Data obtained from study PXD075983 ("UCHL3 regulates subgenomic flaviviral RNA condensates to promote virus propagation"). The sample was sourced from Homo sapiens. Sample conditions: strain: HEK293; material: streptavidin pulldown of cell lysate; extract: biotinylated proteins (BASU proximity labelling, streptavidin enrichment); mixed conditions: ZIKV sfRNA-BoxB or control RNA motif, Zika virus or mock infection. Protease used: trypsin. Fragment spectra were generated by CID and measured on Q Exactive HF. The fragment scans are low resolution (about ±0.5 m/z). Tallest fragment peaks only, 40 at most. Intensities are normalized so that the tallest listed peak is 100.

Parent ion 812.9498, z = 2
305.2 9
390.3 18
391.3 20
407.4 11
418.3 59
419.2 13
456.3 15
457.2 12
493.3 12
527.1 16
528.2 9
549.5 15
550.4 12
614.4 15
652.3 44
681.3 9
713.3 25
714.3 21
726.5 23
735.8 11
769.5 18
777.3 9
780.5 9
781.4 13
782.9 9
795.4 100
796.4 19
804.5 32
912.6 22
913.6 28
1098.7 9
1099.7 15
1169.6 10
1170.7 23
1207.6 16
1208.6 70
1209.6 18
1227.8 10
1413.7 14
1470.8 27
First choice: (+304.21)-IPVQAVWAGWGH [80%]; or anything else [20%]
Explained peaks: 390.3: a1 | 418.3: b1 | 419.2: b1 iso1 | 456.3: y4 | 527.1: y5 | 614.4: b3 | 713.3: y6 | 795.4: b5-H2O | 912.6: b6 | 1098.7: b7 | 1169.6: b8 | 1207.6: y11 | 1208.6: b9-H2O | 1209.6: b9-H2O iso1